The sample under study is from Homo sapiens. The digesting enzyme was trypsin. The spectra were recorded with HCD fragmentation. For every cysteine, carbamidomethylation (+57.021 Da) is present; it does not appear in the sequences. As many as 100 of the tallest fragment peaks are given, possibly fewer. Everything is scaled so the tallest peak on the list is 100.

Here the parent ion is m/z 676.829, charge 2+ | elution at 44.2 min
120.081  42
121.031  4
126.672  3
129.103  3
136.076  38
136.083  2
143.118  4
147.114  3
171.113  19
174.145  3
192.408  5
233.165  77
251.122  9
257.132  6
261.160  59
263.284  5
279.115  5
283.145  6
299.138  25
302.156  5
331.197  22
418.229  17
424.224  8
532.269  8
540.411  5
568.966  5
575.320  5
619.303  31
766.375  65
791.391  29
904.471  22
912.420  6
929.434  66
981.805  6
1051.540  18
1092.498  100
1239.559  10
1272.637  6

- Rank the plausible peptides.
  IFYYFSNSPSK
Match confidence: high

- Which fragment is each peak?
  y1+ (147.114), y3+ (331.197), y4+ (418.229), y5+ (532.269), y6+ (619.303), y7+ (766.375), y8+ (929.434), y9+ (1092.498), y10+ (1239.559), b2+ (261.160), b3+ (424.224), y1-H2O+ (129.103), y8-NH3+ (912.420), a2+ (233.165), immonium F (120.081), immonium Y (136.076)

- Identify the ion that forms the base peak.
  The ion observed at m/z 1092.498 is y9+. It represents the last 9 residues (YYFSNSPSK), charge 1+.

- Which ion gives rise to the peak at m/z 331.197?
  Ion: y3+. m/z: 331.197. Corresponds to the last 3 residues (PSK), charge 1+.

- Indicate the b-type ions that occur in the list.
  b2 and b3.